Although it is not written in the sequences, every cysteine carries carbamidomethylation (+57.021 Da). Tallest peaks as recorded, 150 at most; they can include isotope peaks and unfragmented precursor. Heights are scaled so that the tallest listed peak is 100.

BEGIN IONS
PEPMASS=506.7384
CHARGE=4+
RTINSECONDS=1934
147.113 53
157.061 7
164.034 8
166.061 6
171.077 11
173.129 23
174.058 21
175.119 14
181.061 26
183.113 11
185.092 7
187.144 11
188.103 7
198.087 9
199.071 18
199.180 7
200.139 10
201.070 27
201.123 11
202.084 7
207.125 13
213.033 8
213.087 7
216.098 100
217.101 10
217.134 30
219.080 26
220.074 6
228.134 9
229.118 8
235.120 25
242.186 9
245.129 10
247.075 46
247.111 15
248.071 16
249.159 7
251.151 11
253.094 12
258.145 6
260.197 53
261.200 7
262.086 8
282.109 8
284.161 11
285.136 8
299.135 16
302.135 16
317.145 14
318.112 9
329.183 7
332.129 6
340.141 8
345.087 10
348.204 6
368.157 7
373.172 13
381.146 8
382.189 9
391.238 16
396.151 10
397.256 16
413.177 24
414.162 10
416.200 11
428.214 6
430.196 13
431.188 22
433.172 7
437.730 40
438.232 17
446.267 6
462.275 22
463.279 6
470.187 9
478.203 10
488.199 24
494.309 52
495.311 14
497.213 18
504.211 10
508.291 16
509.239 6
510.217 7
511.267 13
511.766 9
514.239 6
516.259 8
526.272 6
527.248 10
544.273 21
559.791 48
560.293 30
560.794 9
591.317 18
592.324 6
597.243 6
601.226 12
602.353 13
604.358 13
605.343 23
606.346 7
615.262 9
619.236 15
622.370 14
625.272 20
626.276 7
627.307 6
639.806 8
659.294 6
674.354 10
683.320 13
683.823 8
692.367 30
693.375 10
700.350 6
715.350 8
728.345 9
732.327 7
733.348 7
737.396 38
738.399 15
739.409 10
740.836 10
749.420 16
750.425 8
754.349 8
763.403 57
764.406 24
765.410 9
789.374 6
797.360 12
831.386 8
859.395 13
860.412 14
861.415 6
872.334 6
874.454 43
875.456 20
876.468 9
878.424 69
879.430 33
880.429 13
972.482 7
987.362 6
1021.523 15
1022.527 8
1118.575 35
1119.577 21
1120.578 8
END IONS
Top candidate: SQTNLDSCPFHDQPHLK
Est. probability: 0.99
Modified residues: only the fixed ones
Calculated mass: 2022.9218 Da
Backbone bonds with an ion: 15 of 16
Protein: Uncharacterized protein (JEQ12_004284, A0A6P9FQW5)
Residues the ladder does not order: S1-Q2
What each peak is: y1 at 147.113, a2 at 188.103, b2-18 at 198.087, b2-17 at 199.071, internal-NL-28 at 200.139, internal-LD-28 at 201.123, internal-PH-28 at 207.125, b2 at 216.098, b2 13C at 217.101, internal-PF-28 at 217.134, internal-SC-28 at 220.074, internal-NL at 228.134, internal-LD at 229.118, internal-PH at 235.120, y2-18 at 242.186, internal-PF at 245.129, internal-SC at 248.071, internal-HL at 251.151, internal-HD at 253.094, y2 at 260.197, y2 13C at 261.200, internal-FH at 285.136, b3-18 at 299.135, b3 at 317.145, internal-TNL at 329.183, internal-PHL at 348.204, internal-PFH at 382.189, y3 at 397.256, b4-18 at 413.177, b4-17 at 414.162, internal-NLDS at 430.196, b4 at 431.188, y7^2 at 437.730, y7^2 13C at 438.232, internal-HDQP at 478.203, y4 at 494.309, y4 13C at 495.311, internal-PFHD at 497.213, y8^2 at 511.267, y8^2 13C at 511.766, b5-17 at 527.248, b5 at 544.273, y9^2 at 559.791, y9^2 13C at 560.293, y9^2 13C2 at 560.794, y5-17 at 605.343, y5-17 13C at 606.346, y5 at 622.370, internal-PFHDQ at 625.272, internal-PFHDQ 13C at 626.276, y10^2 at 639.806, b6 at 659.294, y11^2 at 683.320, y11^2 13C at 683.823, y12-17^2 at 732.327, y6 at 737.396, y6 13C at 738.399, y6 13C2 at 739.409, y12^2 at 740.836, y7 at 874.454, y7 13C at 875.456, y8 at 1021.523, y8 13C at 1022.527, y9 at 1118.575, y9 13C at 1119.577, y9 13C2 at 1120.578
Another precursor seems to contribute: MDATEAMIK, 2+, precursor 505.24. Ions: b2 at 247.075, b3 at 318.112, y3 at 391.238, y4 at 462.275, y5 at 591.317, b6 at 619.236, y6 at 692.367, y7 at 763.403, y8 at 878.424

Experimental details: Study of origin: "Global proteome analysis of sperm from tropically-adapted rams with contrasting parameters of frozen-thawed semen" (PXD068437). Sample organism: Ovis aries. Label-free shotgun proteomics of sperm from tropically adapted hair rams classified as high or low semen freezability based on the loss of post-thaw motility. Each ram contributed two pooled sperm samples, from odd- and even-numbered collection days, each run in technical duplicate. The aim was to find proteins linked to sperm cryotolerance. The sample: strain: hair sheep. Cleaved with trypsin. Run on Q Exactive Plus.